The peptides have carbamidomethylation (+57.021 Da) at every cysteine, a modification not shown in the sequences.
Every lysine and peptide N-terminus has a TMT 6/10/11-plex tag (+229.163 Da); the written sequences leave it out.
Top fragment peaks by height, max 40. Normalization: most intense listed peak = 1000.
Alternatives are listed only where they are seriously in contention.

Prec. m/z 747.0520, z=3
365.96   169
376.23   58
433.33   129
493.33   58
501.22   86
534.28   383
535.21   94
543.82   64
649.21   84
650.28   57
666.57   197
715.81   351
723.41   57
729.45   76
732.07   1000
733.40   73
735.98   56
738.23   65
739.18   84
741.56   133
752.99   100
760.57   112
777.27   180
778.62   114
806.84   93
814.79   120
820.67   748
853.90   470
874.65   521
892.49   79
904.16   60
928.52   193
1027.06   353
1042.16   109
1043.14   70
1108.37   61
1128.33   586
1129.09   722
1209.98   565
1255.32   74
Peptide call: RDGSLQVTCTDQDTGK
Confidence: 0.99
Formula: C85[13C]8H157N25[15N]2O34S; Mass error: +1.1 ppm; Protein: Heat shock 70 kDa protein 14 (Hspa14, Q99M31); Protein positions: 484-499; Precursor neutral mass: 2238.134 Da
Peaks accounted for:
365.96   169 (?)
376.23   58 (y(1))
433.33   129 (y(2))
493.33   58 (b(7)^2+)
501.22   86 (b(2))
534.28   383 (y(3))
535.21   94 (y(3) isotope)
543.82   64 (b(8)^2+)
649.21   84 (y(4))
650.28   57 (?)
666.57   197 (?)
715.81   351 (?)
723.41   57 (?)
729.45   76 (?)
732.07   1000 (b(11)^2+)
733.40   73 (?)
735.98   56 (?)
738.23   65 (?)
739.18   84 (?)
741.56   133 (y(11)^2+)
752.99   100 (?)
760.57   112 (?)
777.27   180 (y(5))
778.62   114 (?)
806.84   93 (?)
814.79   120 (?)
820.67   748 (?)
853.90   470 (b(13)^2+)
874.65   521 (?)
892.49   79 (y(6))
904.16   60 (b(14)^2+)
928.52   193 (?)
1027.06   353 (?)
1042.16   109 (?)
1043.14   70 (?)
1108.37   61 (?)
1128.33   586 (?)
1129.09   722 (?)
1209.98   565 (?)
1255.32   74 (?)

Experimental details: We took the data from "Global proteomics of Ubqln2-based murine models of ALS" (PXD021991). Species listed for the study: Homo sapiens and Mus musculus. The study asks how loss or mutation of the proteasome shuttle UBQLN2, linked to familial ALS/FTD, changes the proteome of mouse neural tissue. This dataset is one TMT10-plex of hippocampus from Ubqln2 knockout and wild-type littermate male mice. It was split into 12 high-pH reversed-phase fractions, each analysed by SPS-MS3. Sample details: material: hippocampus; tmt channels: Ubqln2 knockout and wild type littermates mixed; method: TMT10-plex SPS-MS3, Orbitrap Fusion; fraction: 10. Digest: trypsin. Precursor fragmentation: CID. The fragment scans are low resolution (about ±0.5 m/z).